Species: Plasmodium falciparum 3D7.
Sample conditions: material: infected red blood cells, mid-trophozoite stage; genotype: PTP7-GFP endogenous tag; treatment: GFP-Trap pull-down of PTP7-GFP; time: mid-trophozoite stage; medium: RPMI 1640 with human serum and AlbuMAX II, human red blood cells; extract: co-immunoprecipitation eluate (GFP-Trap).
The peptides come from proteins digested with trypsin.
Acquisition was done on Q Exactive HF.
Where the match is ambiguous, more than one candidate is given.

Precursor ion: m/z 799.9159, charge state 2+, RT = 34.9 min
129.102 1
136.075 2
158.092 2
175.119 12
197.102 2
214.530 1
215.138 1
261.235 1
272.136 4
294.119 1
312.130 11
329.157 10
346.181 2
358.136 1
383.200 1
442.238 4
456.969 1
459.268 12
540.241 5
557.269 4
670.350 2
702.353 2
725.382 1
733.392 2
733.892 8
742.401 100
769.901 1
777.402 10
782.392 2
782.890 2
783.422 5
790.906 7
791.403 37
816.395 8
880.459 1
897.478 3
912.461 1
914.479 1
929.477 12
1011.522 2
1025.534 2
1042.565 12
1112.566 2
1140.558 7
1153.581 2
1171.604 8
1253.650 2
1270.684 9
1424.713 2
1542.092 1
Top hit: N(deam)GRVEILNNELGNR (99%)
Modified residues: deamidation on N1 | Elemental formula: C65H111N23O24 | Precursor error: +0.0 ppm | Source protein: Endoplasmic reticulum chaperone BIP (PF3D7_0917900, Q8I2X4)
Labelled peaks:
y13^2: 742.401
precursor-17^2: 791.403
y8: 929.477
y4: 459.268
y9: 1042.565
y1: 175.119
b3-17: 312.130
b3: 329.157
y11: 1270.684
y13-17^2: 733.892
y10: 1171.604
y7: 816.395
precursor-18^2: 790.906
b10: 1140.558
b5-17: 540.241
b5: 557.269
y2-17: 272.136
y4-17: 442.238
b8: 897.478
y9-17: 1025.534
b11: 1253.650
a10: 1112.566
y1-17: 158.092
y13-18^2: 733.392
b6: 670.350
y6: 702.353
b13: 1424.713
y10-18: 1153.581
b9: 1011.522
y3: 346.181
y8-17: 912.461
b8-17: 880.459
internal-NNE: 358.136